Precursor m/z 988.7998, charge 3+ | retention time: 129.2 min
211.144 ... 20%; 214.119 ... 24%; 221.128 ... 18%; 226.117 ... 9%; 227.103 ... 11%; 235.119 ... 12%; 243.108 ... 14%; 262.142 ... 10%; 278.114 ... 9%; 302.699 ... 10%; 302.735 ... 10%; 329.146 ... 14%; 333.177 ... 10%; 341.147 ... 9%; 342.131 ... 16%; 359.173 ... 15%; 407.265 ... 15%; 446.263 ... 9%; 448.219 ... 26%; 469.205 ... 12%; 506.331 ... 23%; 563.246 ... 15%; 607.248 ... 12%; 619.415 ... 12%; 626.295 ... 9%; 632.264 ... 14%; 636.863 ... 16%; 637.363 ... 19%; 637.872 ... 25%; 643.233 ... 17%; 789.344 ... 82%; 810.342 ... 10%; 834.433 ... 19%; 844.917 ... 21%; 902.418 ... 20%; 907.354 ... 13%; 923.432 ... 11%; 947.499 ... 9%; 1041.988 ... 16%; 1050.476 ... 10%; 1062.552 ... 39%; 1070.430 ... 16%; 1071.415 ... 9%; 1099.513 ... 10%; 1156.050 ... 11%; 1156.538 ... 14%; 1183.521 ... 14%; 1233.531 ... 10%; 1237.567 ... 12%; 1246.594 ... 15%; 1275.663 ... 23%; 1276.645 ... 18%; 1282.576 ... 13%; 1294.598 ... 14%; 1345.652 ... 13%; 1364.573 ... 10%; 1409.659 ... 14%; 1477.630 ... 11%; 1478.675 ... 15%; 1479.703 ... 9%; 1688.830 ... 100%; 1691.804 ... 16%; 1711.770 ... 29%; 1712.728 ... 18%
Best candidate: FTQNYLDGSVKPHLMSEDIPEDWDK 0.99
PTMs: none
Precursor mass error: +4.3 ppm
Bonds covered: 15 of 24
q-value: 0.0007
Protein match: Protein disulfide-isomerase 2 (pdi-2, Q17770)
Observed mass: 2963.378 Da
Annotated peaks: 262.142 = y2 +DK | 448.219 = y3 +W | 563.246 = y4 +D | 789.344 = y6 +PE | 902.418 = y7 +I | 1233.531 = y10 +SED | 1364.573 = y11 +M | 1477.630 = y12 +L | 1711.770 = y14 +PH | 1041.988 = y18++ | 1099.513 = y19++ +D | 1156.050 = y20++ +L | 1237.567 = y21++ +Y | 1294.598 = y22++ +N | 1409.659 = b24++ | 359.173 = b3-H2O | 221.128 = a2 | 342.131 = int. PED | 643.233 = int. PEDWD

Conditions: Organisms in this study: Caenorhabditis elegans and Homo sapiens. Proteins were proteolysed with trypsin. MS/MS on Q Exactive HF, fragmentation by HCD.